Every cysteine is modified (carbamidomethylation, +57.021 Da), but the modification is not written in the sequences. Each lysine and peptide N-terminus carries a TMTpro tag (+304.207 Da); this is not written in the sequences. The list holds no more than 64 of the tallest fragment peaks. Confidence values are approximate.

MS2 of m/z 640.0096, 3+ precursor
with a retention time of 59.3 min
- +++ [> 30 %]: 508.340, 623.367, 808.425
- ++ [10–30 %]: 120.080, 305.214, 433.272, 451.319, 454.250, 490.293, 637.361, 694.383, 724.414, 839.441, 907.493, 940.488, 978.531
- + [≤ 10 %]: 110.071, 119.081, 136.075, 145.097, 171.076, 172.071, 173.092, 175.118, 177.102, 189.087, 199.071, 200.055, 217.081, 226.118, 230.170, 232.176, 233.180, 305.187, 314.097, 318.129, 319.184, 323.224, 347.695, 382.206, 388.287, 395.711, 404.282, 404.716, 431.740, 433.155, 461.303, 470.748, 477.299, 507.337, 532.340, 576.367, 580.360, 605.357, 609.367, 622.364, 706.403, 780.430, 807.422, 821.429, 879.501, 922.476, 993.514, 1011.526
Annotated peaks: 451.319 [y1 +K], 508.340 [y2 +G], 623.367 [y3 +D], 724.414 [y4 +T], 839.441 [y5 +N[Deamidated]], 940.488 [y6 +T], 470.748 [y6^2], 1011.526 [y7 +A], 433.272 [b1 +Q], 490.293 [b2 +G], 637.361 [b3 +F], 694.383 [b4 +G], 808.425 [b5 +N], 907.493 [b6 +V], 978.531 [b7 +A], 605.357 [y3-H2O], 706.403 [y4-H2O], 821.429 [y5-H2O], 922.476 [y6-H2O], 993.514 [y7-H2O], 609.367 [a3], 780.430 [a5], 879.501 [a6], 145.097 [internal AT-CO], 172.071 [internal GN], 173.092 [internal AT], 189.087 [internal TN[Deamidated]-CO], 199.071 [internal TN[Deamidated]-H2O], 217.081 [internal TN[Deamidated]], 318.129 [internal TN[Deamidated]T], 433.155 [internal TN[Deamidated]TD], 120.080 [Imm-F], 305.214 [cleaved tag]
Interpretation: QGFGNVATN[Deamidated]TDGK - firm, 99%
Modifications: deamidation on N9 | Error: -1.0 ppm | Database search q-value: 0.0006 | Protein match: Fibrinogen beta chain (FGB, P02675) | Residues: 301-313 | Order taken from the database: none

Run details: The sample is from Homo sapiens. Enzyme: trypsin. Precursors were fragmented using HCD; instrument: Orbitrap Exploris 480.